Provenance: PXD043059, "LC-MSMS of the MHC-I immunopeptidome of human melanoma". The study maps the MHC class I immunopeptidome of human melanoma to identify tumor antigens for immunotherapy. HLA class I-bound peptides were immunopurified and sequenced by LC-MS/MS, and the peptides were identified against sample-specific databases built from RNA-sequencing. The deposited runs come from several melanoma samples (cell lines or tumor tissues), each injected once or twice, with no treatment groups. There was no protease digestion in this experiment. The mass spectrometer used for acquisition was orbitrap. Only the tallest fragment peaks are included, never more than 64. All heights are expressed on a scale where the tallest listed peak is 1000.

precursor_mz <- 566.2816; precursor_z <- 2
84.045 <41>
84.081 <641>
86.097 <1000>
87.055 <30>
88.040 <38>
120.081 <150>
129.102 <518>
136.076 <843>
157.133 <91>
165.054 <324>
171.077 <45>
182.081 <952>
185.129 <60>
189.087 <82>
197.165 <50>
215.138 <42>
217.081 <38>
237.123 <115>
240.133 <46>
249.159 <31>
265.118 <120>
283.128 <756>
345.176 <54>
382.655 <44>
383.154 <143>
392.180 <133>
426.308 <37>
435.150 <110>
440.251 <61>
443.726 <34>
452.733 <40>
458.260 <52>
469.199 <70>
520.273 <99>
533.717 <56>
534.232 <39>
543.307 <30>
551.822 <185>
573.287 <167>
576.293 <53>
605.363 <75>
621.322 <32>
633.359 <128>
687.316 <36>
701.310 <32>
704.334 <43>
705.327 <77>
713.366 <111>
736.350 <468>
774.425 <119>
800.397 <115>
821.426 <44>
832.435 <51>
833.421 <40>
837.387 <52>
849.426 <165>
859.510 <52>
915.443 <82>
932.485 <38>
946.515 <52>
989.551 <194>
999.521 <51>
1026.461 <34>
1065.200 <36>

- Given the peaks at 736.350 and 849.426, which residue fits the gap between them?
  A residue mass of 113.084, that of leucine or isoleucine (L/I), matches the observed gap of 113.076.

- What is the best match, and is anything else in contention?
  1. SEKLDYITY - high

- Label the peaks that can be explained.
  {"immonium E-18": 84.045, "immonium K-17": 84.081, "immonium L/I": 86.097, "immonium D": 88.040, "immonium Y": 136.076, "y(1)": 182.081, "a(2)": 189.087, "internal IT": 215.138, "b(2)": 217.081, "y(2)-18": 265.118, "y(2)": 283.128, "b(3)": 345.176, "internal LDY": 392.180, "b(4)-18": 440.251, "b(4)": 458.260, "internal KLDY": 520.273, "b(5)": 573.287, "b(6)": 736.350, "b(7)": 849.426}